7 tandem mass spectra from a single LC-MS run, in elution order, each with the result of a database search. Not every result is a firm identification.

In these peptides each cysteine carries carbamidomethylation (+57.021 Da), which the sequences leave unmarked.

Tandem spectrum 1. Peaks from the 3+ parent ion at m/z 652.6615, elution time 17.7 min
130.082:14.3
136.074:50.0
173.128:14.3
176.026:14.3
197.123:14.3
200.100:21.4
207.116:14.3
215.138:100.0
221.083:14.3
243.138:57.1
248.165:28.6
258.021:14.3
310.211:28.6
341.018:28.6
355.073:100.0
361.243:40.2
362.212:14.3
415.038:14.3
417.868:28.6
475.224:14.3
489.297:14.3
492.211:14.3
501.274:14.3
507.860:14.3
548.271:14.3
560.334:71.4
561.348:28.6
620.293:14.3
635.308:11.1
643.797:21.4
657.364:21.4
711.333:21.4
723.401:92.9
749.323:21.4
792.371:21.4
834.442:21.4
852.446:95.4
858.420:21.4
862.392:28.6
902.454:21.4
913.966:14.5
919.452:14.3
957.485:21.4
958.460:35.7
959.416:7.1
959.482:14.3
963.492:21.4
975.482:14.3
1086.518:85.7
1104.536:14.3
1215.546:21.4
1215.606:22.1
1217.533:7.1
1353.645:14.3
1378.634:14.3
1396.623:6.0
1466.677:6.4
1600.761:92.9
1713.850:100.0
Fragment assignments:
361.243,y3
489.297,y4
560.334,y5
723.401,y6
362.212,y6++
852.446,y7
1600.761,y13
1713.850,y14
913.966,y15++
243.138,b2
919.452,b7
1104.536,b9
1396.623,b11
834.442,y7-H2O
963.492,y8-NH3
792.371,y13-NH3++
501.274,b4-H2O
657.364,b5-H2O
958.460,b8-H2O
1086.518,b9-H2O
1215.546,b10-H2O
1378.634,b11-H2O
215.138,a2
492.211,QEYA internal
136.074,Y immonium
ID: ELIYREDGQEYAQITK
Probability correct: 0.99
Alternatives: -
Monoisotopic mass: 1954.9636 Da
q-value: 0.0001

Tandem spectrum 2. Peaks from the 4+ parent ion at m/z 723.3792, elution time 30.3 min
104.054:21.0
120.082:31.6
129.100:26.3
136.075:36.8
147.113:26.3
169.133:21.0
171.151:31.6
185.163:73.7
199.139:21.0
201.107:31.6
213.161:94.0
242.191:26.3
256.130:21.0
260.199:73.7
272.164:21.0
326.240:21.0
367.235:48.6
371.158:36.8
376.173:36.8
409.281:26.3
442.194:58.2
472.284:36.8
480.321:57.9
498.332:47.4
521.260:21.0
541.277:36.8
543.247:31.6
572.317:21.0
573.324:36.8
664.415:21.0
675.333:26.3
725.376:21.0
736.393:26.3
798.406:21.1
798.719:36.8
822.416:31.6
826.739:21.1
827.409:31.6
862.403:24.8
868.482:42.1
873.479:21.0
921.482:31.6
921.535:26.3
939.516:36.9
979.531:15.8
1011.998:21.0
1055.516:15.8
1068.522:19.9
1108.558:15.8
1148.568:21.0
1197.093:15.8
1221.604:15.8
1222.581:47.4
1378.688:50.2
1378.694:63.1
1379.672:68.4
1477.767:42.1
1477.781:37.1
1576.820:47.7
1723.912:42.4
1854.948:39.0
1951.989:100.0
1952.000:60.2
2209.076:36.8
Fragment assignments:
147.113,y1
260.199,y2
472.284,y4
573.324,y5
736.393,y6
1108.558,y9
1222.581,y10
1378.688,y12
1477.767,y13
1576.820,y14
1723.912,y15
1854.948,y16
1951.989,y17
1011.998,y18++
2209.076,y20
1148.568,y21++
1197.093,y22++
798.406,y22+++
213.161,b2
326.240,b3
498.332,b5
868.482,b9
939.516,b10
409.281,b4-H2O
480.321,b5-H2O
664.415,b7-H2O
185.163,a2
256.130,APS internal
371.158,PSAD internal
376.173,PMF internal
442.194,PSADA internal
104.054,M immonium
120.082,F immonium
136.075,Y immonium
ID: VIITAPSADAPMFVVGVNEDKYTPDLK
Probability correct: 0.99
Alternatives: -
Monoisotopic mass: 2889.4834 Da
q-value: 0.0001

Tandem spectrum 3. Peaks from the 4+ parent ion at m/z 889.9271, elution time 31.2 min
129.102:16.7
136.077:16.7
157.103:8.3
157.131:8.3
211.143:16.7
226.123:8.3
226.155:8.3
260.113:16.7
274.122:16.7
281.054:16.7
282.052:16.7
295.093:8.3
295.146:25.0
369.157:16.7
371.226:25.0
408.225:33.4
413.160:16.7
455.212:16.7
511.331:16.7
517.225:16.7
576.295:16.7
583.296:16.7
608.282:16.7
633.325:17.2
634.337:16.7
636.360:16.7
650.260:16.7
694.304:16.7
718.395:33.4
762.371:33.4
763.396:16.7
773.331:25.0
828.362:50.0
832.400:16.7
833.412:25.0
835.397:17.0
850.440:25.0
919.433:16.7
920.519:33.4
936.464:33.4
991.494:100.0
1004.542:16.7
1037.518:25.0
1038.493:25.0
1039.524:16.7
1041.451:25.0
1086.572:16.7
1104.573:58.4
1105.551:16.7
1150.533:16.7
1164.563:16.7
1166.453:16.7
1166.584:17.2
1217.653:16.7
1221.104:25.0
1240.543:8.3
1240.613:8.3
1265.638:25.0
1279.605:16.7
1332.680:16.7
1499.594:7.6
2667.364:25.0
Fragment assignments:
718.395,y6
833.412,y7
991.494,y9
1104.573,y10
1217.653,y11
828.362,b15++
129.102,y1-H2O
1086.572,y10-H2O
157.131,a2
ID: AIGDCGFEHPSEVQQVCIPQSILGTDVLCQAK
Probability correct: 0.60
Alternatives: something unlisted 0.40

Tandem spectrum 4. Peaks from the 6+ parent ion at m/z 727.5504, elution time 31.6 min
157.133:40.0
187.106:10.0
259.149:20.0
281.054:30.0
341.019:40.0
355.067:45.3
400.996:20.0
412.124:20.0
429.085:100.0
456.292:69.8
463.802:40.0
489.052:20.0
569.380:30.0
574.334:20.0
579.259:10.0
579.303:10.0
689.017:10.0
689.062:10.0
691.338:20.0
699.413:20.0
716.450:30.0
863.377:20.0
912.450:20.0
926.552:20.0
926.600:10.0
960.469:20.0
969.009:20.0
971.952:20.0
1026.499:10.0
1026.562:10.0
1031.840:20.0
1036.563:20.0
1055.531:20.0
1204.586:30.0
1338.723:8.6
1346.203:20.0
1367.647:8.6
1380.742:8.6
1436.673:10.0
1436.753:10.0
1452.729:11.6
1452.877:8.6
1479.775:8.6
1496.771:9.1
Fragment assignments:
456.292,y4
569.380,y5
716.450,y6
926.600,y8
463.802,y8++
1452.877,y13
699.413,y6-NH3
1055.531,b19-NH3++
157.133,a2
ID: ALEEENLVLNLHGERPPSKDDGEDIHVLNAEPLFLPALR
Probability correct: 0.60
Alternatives: something unlisted 0.40

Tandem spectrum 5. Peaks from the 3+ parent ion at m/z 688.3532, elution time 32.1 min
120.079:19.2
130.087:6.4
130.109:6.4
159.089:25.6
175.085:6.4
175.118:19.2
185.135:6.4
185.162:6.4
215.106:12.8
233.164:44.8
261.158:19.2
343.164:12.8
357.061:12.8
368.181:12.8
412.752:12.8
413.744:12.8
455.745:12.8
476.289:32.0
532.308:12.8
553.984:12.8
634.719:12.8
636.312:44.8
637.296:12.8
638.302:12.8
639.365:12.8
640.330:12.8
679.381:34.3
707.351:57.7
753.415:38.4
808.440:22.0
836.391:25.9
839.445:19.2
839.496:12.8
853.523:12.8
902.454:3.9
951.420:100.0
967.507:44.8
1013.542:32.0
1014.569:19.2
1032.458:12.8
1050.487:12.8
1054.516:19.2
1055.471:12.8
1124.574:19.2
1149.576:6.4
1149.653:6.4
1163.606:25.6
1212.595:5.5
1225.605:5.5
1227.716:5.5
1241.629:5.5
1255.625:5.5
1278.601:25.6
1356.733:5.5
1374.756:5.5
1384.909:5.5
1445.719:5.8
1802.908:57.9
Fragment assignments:
175.118,y1
476.289,y4
636.312,y5
707.351,y6
836.391,y7
951.420,y8
1050.487,y9
1278.601,y11
1802.908,y16
261.158,b2
233.164,a2
640.330,PDKAID internal
120.079,F immonium
ID: FLPDKAIDLVDEACSTLR
Probability correct: 0.99
Alternatives: -
Monoisotopic mass: 2062.0405 Da
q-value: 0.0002

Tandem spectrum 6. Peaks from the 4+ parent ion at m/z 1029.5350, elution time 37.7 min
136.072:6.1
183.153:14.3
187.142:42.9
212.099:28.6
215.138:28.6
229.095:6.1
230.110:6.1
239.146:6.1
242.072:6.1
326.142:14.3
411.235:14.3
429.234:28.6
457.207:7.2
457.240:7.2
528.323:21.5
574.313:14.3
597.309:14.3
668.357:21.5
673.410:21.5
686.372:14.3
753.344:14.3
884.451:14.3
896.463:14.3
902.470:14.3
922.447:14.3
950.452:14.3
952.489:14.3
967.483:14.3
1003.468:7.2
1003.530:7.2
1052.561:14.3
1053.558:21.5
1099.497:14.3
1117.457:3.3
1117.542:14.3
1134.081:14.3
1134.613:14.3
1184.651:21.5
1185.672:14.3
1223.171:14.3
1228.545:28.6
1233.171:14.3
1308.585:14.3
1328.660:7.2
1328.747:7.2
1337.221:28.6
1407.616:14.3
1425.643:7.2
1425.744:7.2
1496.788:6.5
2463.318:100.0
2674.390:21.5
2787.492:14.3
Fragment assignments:
574.313,y6
1184.651,y12
952.489,y18++
668.357,y19+++
1052.561,y20++
1134.081,y21++
2463.318,y23
1337.221,y25++
2787.492,y26
215.138,b2
429.234,b4
686.372,b7
1117.542,b11
1223.171,y23-H2O++
884.451,b9-H2O
1425.643,b14-NH3
187.142,a2
229.095,NN internal
ID: TIVDVSADTTNPNNPIPVYTVITDFDKPTALVETTAGPK
Probability correct: 0.90
Alternatives: -
Monoisotopic mass: 4114.0998 Da
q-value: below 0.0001

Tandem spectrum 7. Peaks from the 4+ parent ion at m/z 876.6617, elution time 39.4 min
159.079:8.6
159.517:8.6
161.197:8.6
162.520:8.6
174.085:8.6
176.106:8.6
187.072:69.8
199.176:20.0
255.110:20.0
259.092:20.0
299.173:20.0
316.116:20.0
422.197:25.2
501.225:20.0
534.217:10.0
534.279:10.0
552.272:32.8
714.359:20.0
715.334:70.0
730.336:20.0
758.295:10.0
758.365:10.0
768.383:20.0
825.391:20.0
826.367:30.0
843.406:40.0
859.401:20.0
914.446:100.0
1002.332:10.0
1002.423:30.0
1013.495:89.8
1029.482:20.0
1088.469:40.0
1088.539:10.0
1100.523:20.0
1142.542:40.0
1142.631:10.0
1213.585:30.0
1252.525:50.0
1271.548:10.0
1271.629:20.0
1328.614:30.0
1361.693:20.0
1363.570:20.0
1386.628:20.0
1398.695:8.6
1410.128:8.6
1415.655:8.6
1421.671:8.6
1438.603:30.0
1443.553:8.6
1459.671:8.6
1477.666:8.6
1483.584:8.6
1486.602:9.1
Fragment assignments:
552.272,y5
715.334,y6
843.406,y7
422.197,y7++
914.446,y8
1013.495,y9
1142.542,y10
1328.614,y12
1459.671,y13
730.336,y13++
1410.128,y25++
187.072,b2
501.225,b5
1398.695,b13
826.367,y7-NH3
1386.628,b26-NH3++
159.079,a2
259.092,EE internal
299.173,ALN internal
ID: DALNSAIAEELDRDDGVFLMGEEVAQYNGAYK
Probability correct: 0.90
Alternatives: -
Monoisotopic mass: 3502.6198 Da
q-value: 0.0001

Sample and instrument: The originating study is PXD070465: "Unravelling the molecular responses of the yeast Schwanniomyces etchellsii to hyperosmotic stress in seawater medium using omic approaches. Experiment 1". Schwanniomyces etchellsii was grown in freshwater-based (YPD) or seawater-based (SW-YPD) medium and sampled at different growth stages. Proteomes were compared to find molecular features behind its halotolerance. Recorded for this sample: organism: Schwanniomyces etchellsii; strain: CECT 11406; material: yeast cells. Peptides were produced with trypsin as the protease. The peptides were measured on TripleTOF 6600+.